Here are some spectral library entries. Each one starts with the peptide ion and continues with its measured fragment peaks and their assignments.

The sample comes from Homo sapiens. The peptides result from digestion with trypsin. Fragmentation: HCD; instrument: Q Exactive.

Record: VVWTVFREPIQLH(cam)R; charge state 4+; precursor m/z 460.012
127.087 | 11
130.065 | 31
132.081 | 26
159.092 | 77 "W immonium"
167.093 | 30
170.060 | 33
171.149 | 73 "a2"
173.129 | 13
175.119 | 27 "y1"
187.087 | 9
199.144 | 14 "b2"
233.165 | 31
242.128 | 6
258.161 | 8
261.160 | 14
271.106 | 7
369.198 | 15 "y2"
482.285 | 22 "y3"
488.324 | 8
541.289 | 8
553.319 | 7 "y8^2+"
559.356 | 30
593.317 | 11 "y4-NH3"
610.341 | 35 "y4"
618.340 | 7 "y9-NH3^2+"
626.849 | 38 "y9^2+"
633.338 | 7
658.425 | 47
667.868 | 7 "y10-NH3^2+"
676.383 | 61 "y10^2+"
704.893 | 8
717.902 | 8 "y11-H2O^2+"
718.397 | 13 "y11-NH3^2+"
726.907 | 100 "y11^2+"
731.897 | 7
754.410 | 7
802.385 | 12
819.946 | 10 "y12^2+"
820.470 | 22 "y6"
949.521 | 7 "y7"
Estimated confidence: 90%